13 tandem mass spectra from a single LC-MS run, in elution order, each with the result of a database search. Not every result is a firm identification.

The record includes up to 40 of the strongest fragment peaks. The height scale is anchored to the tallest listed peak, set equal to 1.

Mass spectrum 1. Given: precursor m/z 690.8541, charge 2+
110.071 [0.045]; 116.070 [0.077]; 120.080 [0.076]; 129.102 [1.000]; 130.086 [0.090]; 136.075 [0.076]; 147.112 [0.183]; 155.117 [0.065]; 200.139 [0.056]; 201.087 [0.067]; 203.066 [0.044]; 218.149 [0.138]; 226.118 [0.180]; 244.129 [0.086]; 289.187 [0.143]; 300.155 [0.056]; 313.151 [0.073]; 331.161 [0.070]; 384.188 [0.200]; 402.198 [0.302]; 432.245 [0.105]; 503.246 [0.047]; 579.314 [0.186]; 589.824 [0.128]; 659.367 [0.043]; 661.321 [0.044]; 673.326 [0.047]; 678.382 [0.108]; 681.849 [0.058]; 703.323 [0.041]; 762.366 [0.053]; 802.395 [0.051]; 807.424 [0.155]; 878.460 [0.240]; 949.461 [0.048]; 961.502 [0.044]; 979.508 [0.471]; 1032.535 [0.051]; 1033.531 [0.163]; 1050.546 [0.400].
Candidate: SDKATAEVFE(me)AAK (90%)
Calculated mass: 1379.6933 Da | Precursor error: +0.3 ppm
Annotated peaks:
- y1-H2O, 129.102
- y9, 979.508
- y10, 1050.546
- b4, 402.198
- y8, 878.460
- b4-H2O, 384.188
- y5, 579.314
- y1, 147.112
- y7, 807.424
- y3, 289.187
- y2, 218.149
- y11++, 589.824
- y6, 678.382
- y4, 432.245
- y1-NH3, 130.086
- internal-DK, 244.129
- immonium F, 120.080
- b3-H2O, 313.151
- b3, 331.161
- internal-AE, 201.087
- precursor-H2O++, 681.849
- internal-AEV, 300.155
- y2-H2O, 200.139
- b8, 802.395
- y10-H2O, 1032.535
- b9, 949.461
- b5, 503.246
- y9-H2O, 961.502
- b2, 203.066
- b7, 703.323

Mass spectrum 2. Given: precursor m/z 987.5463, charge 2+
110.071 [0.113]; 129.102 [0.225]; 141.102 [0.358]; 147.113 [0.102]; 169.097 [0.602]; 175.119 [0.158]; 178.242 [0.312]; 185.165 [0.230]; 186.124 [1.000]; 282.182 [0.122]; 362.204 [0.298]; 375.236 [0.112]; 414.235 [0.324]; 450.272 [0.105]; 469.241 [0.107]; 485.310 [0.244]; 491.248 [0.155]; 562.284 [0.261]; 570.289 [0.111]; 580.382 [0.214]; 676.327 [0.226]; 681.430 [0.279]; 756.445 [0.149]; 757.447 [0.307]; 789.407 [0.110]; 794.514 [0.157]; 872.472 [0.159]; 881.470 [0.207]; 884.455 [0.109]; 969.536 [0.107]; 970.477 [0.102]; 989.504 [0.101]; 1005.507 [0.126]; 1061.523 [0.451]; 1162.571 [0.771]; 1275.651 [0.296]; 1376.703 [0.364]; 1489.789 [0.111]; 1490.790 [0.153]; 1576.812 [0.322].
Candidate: VIK(cam)SLTITGGGTLNAESQK (75%)
Annotated peaks:
- y12, 1162.571
- y11, 1061.523
- y14, 1376.703
- y16, 1576.812
- y3, 362.204
- y13, 1275.651
- b6-H2O, 681.430
- y5, 562.284
- b4, 485.310
- a2, 185.165
- y6, 676.327
- y1-H2O, 129.102
- b5-H2O, 580.382
- y17++, 881.470
- y17-H2O++, 872.472
- b7-H2O, 794.514
- y4, 491.248
- y15 iso1, 1490.790
- y15, 1489.789
- y7, 789.407
- y1, 147.113

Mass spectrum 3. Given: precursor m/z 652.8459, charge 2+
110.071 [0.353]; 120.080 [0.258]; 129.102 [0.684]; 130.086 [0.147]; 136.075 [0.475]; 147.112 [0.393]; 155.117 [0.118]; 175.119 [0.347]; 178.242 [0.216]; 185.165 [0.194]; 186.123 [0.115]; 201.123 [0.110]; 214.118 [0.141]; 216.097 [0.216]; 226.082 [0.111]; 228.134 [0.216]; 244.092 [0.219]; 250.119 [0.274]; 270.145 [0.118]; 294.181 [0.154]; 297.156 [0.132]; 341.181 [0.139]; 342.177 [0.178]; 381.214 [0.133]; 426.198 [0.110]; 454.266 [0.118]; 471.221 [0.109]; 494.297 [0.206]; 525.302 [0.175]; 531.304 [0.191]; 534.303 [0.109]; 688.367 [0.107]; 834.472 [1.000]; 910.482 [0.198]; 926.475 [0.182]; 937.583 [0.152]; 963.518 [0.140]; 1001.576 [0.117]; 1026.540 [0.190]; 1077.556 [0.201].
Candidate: no peptide assigned

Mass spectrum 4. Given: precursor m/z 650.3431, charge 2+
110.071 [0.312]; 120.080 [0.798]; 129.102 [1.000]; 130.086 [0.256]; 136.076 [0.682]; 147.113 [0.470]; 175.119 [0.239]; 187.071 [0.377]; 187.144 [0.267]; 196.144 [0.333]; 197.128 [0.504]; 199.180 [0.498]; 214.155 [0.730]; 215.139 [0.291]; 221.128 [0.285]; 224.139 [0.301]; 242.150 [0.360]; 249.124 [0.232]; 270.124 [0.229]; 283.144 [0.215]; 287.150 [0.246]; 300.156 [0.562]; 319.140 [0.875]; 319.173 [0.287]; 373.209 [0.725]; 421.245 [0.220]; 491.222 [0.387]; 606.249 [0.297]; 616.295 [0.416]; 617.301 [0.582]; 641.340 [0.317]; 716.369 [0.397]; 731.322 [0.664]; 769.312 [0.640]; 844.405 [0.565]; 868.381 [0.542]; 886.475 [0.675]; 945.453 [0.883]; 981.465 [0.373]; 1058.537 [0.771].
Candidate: none found

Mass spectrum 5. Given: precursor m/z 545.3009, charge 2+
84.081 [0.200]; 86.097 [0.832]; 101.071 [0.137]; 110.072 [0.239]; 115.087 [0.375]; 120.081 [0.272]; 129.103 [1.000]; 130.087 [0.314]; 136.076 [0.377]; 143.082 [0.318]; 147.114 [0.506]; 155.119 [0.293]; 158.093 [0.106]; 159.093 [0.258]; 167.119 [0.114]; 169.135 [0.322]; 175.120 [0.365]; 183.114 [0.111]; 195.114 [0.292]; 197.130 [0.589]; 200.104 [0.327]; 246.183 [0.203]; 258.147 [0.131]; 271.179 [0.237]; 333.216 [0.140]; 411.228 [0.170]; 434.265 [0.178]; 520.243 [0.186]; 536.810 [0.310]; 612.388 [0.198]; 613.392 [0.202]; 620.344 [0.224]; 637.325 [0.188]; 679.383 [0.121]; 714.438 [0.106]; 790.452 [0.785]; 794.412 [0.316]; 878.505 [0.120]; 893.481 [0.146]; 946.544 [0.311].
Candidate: (+26)-LGVDYQLQK (85%)
Calculated mass: 1088.5866 Da | Precursor error: +0.6 ppm
Annotated peaks:
- y1-H2O, 129.103
- immonium L/I, 86.097
- b2, 197.130
- y1, 147.114
- immonium Y, 136.076
- a2, 169.135
- y6, 794.412
- y1-NH3, 130.087
- immonium K-NH3, 84.081
- internal-DYQL, 520.243
- b4, 411.228
- y7, 893.481
- immonium Q, 101.071
- y2-NH3, 258.147
- y5, 679.383

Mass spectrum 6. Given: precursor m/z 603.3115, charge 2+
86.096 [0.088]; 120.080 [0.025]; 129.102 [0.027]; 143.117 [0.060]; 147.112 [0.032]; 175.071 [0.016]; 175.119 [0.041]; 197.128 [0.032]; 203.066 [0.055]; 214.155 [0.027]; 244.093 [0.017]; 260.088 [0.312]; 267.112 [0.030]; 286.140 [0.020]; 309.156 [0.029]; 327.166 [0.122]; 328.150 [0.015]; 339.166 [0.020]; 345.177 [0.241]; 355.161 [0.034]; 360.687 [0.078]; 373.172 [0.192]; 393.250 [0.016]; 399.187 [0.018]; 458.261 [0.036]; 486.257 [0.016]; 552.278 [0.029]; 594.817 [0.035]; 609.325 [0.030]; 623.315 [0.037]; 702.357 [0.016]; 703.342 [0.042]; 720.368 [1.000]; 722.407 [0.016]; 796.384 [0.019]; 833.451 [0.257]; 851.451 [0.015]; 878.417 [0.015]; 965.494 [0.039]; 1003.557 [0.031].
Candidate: SDGIIPASE(me)FR (85%)
Calculated mass: 1204.6088 Da | Precursor error: -0.3 ppm
Annotated peaks:
- y6, 720.368
- b3, 260.088
- y7, 833.451
- a4, 345.177
- b4, 373.172
- immonium L/I, 86.096
- y6++, 360.687
- b2, 203.066
- y6-NH3, 703.342
- y1, 175.119
- y5, 623.315
- a5, 458.261
- b4-H2O, 355.161
- y9, 1003.557
- y4, 552.278
- immonium F, 120.080
- internal-DGI, 286.140
- internal-PASE(me), 399.187
- y6-H2O, 702.357
- a2, 175.071
- b5, 486.257

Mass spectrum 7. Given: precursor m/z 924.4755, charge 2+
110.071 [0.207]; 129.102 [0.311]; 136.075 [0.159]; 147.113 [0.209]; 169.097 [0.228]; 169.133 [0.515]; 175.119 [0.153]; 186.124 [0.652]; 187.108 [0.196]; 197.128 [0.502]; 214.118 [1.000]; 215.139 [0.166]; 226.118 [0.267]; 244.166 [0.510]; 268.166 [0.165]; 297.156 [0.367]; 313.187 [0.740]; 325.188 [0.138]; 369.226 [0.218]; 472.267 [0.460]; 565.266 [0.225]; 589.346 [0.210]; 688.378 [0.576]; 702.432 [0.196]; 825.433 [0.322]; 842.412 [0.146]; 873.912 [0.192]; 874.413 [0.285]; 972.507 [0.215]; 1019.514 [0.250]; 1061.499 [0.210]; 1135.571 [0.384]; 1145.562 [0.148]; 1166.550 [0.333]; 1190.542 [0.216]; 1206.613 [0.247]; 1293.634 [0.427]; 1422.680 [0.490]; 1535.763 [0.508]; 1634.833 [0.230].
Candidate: NVVLESAYFHPTW(ox)IR (65%) or NVVLESAYFHP(ox)TWIR (5%)
Annotated peaks under the best match:
- b2, 214.118
- b3, 313.187
- a2, 186.124
- y5, 688.378
- y12, 1535.763
- y11, 1422.680
- y3-H2O, 472.267
- y10, 1293.634
- y8, 1135.571
- y6, 825.433
- y9, 1206.613
- y13, 1634.833
- y7, 972.507
- immonium H, 110.071
- immonium Y, 136.075
- y1, 175.119

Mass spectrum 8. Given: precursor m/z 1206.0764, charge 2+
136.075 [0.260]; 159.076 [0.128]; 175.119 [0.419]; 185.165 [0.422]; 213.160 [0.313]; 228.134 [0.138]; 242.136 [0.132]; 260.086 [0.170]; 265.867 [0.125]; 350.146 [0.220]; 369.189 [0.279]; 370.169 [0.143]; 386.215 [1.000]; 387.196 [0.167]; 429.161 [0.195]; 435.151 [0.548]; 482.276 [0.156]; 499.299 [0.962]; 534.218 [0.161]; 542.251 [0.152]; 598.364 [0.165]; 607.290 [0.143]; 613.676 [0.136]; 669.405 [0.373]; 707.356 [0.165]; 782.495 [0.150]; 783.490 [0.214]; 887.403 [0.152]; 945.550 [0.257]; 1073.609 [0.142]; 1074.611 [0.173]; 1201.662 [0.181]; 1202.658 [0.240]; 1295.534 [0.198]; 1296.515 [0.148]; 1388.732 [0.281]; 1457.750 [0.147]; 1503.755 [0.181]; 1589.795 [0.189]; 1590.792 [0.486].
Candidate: IVASGDDYSDGEQ(deam)QYLAVLPNR (75%) or IVASGDDYSDGEQQ(deam)YLAVLPNR (15%)
Annotated peaks under the best match:
- y3, 386.215
- y4, 499.299
- y14, 1590.792
- a2, 185.165
- y1, 175.119
- y6, 669.405
- b2, 213.160
- y12, 1388.732
- y3-NH3, 369.189
- immonium Y, 136.075
- y8, 945.550
- y10, 1202.658
- y13, 1503.755
- y9 iso1, 1074.611
- internal-SGD, 260.086
- y5, 598.364
- y4-NH3, 482.276
- y7, 782.495
- y9, 1073.609
- internal-AS, 159.076

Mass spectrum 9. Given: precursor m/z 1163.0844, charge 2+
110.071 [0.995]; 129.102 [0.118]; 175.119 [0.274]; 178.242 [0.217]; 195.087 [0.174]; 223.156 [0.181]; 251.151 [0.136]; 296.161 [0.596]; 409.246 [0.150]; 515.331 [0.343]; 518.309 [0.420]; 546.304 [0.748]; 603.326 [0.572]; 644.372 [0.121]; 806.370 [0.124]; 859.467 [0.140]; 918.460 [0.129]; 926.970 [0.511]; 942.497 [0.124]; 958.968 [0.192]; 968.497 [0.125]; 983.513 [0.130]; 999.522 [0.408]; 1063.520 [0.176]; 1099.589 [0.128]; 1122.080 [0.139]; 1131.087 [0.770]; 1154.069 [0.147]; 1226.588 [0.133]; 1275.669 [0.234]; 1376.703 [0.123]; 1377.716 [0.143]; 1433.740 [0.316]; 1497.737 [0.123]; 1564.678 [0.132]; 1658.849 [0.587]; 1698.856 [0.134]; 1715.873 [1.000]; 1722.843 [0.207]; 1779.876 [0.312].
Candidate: VD(-h2o)VLHGPQGTLYGM(ox)NTEGGLIR (85%)
Calculated mass: 2324.1583 Da | Precursor error: -1.7 ppm
Annotated peaks:
- y17-CH4SO, 1715.873
- immonium H, 110.071
- precursor-CH4SO++, 1131.087
- b5, 546.304
- b3, 296.161
- y16-CH4SO, 1658.849
- b6, 603.326
- y18-CH4SO++, 926.970
- a5, 518.309
- y10-CH4SO, 999.522
- y5, 515.331
- y14-CH4SO, 1433.740
- y17, 1779.876
- y1, 175.119
- y12-CH4SO, 1275.669
- y16, 1722.843
- y18++, 958.968
- internal-LH-CO, 223.156
- y10, 1063.520
- internal-HG, 195.087
- b4, 409.246
- y8, 859.467
- internal-LH, 251.151
- y11, 1226.588
- b11, 1099.589
- b10-H2O, 968.497
- y9-CH4SO, 942.497
- y14, 1497.737
- y6, 644.372

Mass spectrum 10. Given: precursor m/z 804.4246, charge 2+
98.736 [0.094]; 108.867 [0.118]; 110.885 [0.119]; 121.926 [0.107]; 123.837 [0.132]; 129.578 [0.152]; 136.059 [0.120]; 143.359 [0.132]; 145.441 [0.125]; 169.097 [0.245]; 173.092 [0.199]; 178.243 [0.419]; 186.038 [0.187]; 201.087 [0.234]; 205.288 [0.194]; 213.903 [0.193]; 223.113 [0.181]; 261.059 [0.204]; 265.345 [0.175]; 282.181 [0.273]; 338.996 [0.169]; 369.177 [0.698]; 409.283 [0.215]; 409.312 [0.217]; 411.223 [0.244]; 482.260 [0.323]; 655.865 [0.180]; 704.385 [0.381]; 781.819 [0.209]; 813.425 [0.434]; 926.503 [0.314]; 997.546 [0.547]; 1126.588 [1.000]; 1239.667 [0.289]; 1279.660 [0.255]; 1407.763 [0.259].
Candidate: (+26)-SSPAIEAIFEAYRK (80%)
Annotated peaks:
- y9, 1126.588
- b4, 369.177
- y8, 997.546
- y6, 813.425
- y12++, 704.385
- b5, 482.260
- y7, 926.503
- y10, 1239.667
- internal-PAI, 282.181
- y12, 1407.763
- internal-PA, 169.097
- internal-PAIE, 411.223
- b2, 201.087
- a2, 173.092
- y11++, 655.865

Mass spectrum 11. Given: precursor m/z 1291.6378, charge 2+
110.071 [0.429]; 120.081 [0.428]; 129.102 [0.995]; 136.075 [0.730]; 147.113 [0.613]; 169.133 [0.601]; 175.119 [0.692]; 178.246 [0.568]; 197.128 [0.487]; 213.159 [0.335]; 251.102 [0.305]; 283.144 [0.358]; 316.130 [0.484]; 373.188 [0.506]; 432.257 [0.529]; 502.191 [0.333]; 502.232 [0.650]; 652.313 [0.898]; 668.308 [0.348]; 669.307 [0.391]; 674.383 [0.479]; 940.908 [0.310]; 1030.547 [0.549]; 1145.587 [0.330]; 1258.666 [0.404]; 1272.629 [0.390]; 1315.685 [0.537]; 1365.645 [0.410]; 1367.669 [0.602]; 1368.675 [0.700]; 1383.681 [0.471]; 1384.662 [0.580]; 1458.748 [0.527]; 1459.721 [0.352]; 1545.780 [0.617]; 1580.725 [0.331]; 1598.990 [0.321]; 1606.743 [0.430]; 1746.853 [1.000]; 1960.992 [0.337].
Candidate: YSSNLGTISNSE(me)GLDNE(me)VEILGSR (85%)
Calculated mass: 2581.2508 Da | Precursor error: +4.0 ppm
Annotated peaks:
- y16, 1746.853
- immonium Y, 136.075
- y1, 175.119
- y14, 1545.780
- y9, 1030.547
- y12, 1315.685
- y4, 432.257
- y13, 1458.748
- y6, 674.383
- y11, 1258.666
- y18, 1960.992
- y10, 1145.587
- b2, 251.102

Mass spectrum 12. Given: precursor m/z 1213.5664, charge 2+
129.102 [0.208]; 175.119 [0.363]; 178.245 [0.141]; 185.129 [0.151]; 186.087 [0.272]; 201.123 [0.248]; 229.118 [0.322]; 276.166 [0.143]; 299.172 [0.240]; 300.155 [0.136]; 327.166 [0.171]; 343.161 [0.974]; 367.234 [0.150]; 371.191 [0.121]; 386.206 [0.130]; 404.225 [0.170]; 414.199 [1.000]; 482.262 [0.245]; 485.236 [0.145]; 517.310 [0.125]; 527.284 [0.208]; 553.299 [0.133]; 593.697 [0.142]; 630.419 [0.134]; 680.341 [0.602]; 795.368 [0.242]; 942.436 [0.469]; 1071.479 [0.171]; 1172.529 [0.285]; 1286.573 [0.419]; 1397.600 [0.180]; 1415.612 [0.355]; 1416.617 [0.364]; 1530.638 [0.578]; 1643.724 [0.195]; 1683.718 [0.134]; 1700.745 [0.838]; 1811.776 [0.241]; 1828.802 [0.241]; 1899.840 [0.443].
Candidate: DLNALAQGLDENTEFDM(diox)LQTR (90%)
Calculated mass: 2425.1067 Da | Precursor error: +4.7 ppm
Annotated peaks:
- b4, 414.199
- b3, 343.161
- y14, 1700.745
- y5, 680.341
- y12, 1530.638
- y7, 942.436
- y16, 1899.840
- y10, 1286.573
- y11 iso1, 1416.617
- y1, 175.119
- y11, 1415.612
- b2, 229.118
- y9, 1172.529
- internal-NA, 186.087
- a2, 201.123
- y6, 795.368
- y15-NH3, 1811.776
- y15, 1828.802
- internal-LNA, 299.172
- b5, 527.284
- y13, 1643.724
- y11-H2O, 1397.600
- y8, 1071.479
- y3, 404.225
- internal-AL, 185.129
- y2, 276.166
- y14-NH3, 1683.718
- a4, 386.206
- y4, 517.310

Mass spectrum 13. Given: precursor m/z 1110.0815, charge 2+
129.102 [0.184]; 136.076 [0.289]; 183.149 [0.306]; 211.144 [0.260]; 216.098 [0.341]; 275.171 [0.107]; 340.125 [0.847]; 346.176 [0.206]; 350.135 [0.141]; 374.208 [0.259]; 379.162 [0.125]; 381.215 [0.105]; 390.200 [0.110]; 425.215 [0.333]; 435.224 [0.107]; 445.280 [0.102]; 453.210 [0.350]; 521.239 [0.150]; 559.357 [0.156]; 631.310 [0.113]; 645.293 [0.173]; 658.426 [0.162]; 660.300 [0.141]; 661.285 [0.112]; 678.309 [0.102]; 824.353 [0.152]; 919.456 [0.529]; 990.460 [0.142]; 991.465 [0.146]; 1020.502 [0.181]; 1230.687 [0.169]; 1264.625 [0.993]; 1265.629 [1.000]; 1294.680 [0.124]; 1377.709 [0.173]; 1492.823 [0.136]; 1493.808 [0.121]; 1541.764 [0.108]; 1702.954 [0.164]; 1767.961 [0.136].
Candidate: (pyro)-ENNLPIYVFNM(ox)DIVGNLKK (40%)
Annotated peaks:
- b3, 340.125
- b4, 453.210
- a4, 425.215
- immonium Y, 136.076
- internal-PIY, 374.208
- y1-H2O, 129.102
- y11-CH4SO, 1230.687
- y15-CH4SO, 1702.954
- y6, 658.426
- y5, 559.357
- y13-CH4SO, 1492.823
- y11, 1294.680

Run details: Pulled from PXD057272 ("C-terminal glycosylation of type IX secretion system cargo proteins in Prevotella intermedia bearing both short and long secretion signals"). Sample origin: Prevotella intermedia ATCC 25611 = DSM 20706. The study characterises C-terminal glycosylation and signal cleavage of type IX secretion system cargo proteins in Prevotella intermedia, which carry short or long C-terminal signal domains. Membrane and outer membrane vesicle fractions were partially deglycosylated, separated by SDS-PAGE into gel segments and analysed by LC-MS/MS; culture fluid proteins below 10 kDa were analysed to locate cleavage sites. Recorded for this sample: strain: ATCC 25611; medium: brain-heart infusion and tryptic soy broth with hemin, vitamin K and cysteine; time: 24 h growth. The enzyme used for digestion was trypsin. Analysis was carried out on Orbitrap Fusion Lumos.